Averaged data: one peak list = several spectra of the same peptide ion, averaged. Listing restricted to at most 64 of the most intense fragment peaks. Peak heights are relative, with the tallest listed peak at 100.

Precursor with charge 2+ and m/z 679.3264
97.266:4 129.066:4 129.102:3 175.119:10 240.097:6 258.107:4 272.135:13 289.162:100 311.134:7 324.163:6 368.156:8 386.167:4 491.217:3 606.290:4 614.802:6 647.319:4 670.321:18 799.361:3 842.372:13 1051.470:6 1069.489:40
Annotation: 175.119 (y1), 289.162 (y2), 491.217 (y4), 647.319 (y5), 614.802 (y11²⁺), 258.107 (b2), 386.167 (b4), 1069.489 (b10), 272.135 (y2-NH3), 842.372 (y7-NH3), 606.290 (y11-NH3²⁺), 240.097 (b2-H2O), 311.134 (b3-H2O), 368.156 (b4-H2O), 1051.470 (b10-H2O), 670.321 (precursor-H2O²⁺), 129.066 (int AG)
First choice: EQAGIPDRSDNR
Conf.: very strong
Modifications: none
Elemental formula: C53H88N20O22
Matched intensity: 94%
Bonds covered: 7 of 11
Organism: Escherichia coli

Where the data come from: The sample was prepared from Escherichia coli. Tandem mass spectra were obtained by HCD.